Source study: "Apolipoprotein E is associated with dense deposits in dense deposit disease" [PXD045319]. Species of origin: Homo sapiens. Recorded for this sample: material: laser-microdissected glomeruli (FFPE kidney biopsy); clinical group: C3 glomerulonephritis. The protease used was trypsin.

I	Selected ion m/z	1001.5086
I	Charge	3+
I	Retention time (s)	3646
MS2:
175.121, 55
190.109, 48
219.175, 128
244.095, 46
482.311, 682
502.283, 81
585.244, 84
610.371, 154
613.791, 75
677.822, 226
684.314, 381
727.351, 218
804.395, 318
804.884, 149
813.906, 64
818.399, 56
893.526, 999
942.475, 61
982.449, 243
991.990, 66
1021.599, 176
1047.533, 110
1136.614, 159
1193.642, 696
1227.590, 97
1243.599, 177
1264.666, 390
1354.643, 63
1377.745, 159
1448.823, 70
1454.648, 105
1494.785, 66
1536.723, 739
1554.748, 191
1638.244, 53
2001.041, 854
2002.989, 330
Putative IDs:
  FGGEH(cam)VPNSPFQVTALAGDQPSVQPPLR: 40%
  (cam)-FGGEHVPNSPFQVTALAGDQPSVQPPLR: 25%
Precursor neutral mass: 3001.504 Da
Peak assignments, taking the likeliest candidate: 175.121 y1; 244.095 internal DQ; 482.311 y4; 502.283 y9-H2O(2+); 585.244 b5; 610.371 y5; 613.791 b11(2+); 677.822 b12(2+); 684.314 b6; 727.351 b13(2+); 804.395 b15-H2O(2+); 804.884 b15-NH3(2+); 893.526 y8; 982.449 b9; 1021.599 y9; 1136.614 y10; 1193.642 y11; 1264.666 y12; 1354.643 b12; 1377.745 y13; 1448.823 y14; 1536.723 b14-H2O; 1554.748 b14